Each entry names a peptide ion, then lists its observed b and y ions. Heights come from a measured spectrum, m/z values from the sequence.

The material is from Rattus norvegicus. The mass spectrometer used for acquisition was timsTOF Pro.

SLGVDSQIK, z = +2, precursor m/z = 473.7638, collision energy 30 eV
201.12:0.49 (b2)
258.14:0.46 (b3)
357.21:0.30 (b4)
388.26:0.31 (y3)
472.24:0.38 (b5)
475.29:0.24 (y4)
590.31:0.28 (y5)
689.38:0.55 (y6)
746.40:1.00 (y7)
859.49:0.23 (y8)

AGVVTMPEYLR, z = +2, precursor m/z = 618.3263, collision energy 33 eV
228.13:0.47 (b3)
327.20:0.31 (b4)
428.25:0.20 (b5)
559.29:0.20 (b6)
580.31:0.42 (y4)
677.36:1.00 (y5)
808.40:0.69 (y6)
909.45:0.35 (y7)
1008.52:0.51 (y8)

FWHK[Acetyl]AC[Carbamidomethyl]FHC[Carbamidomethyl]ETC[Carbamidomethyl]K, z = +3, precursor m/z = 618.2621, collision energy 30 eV
334.15:0.26 (b2)
408.19:0.14 (y3)
417.67:0.16 (y6++)
436.70:0.16 (b6++)
471.21:0.19 (b3)
491.20:0.15 (y7++)
537.23:0.05 (y4)
571.21:0.25 (y8++)
578.76:0.22 (b8++)
606.73:0.25 (y9++)
641.32:0.09 (b4)
658.78:0.16 (b9++)
691.79:0.71 (y10++)
697.26:0.34 (y5)
712.36:0.02 (b5)
723.30:0.19 (b10++)
760.32:1.00 (y11++)
773.82:0.16 (b11++)
834.32:0.12 (y6)
853.36:0.05 (y12++)
853.84:0.16 (b12++)
872.39:0.23 (b6)
981.39:0.13 (y7)
1019.46:0.07 (b7)
1141.42:0.04 (y8)
1212.46:0.17 (y9)

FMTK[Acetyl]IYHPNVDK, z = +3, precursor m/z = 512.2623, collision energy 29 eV
355.19:0.94 (y6++)
361.21:0.68 (y3)
475.25:0.50 (y4)
493.26:0.98 (y8++)
572.30:0.63 (y5)
578.31:0.67 (y9++)
628.84:0.79 (y10++)
694.36:0.79 (y11++)
694.84:0.35 (b11++)
709.36:0.51 (y6)
872.43:0.63 (y7)
985.51:1.00 (y8)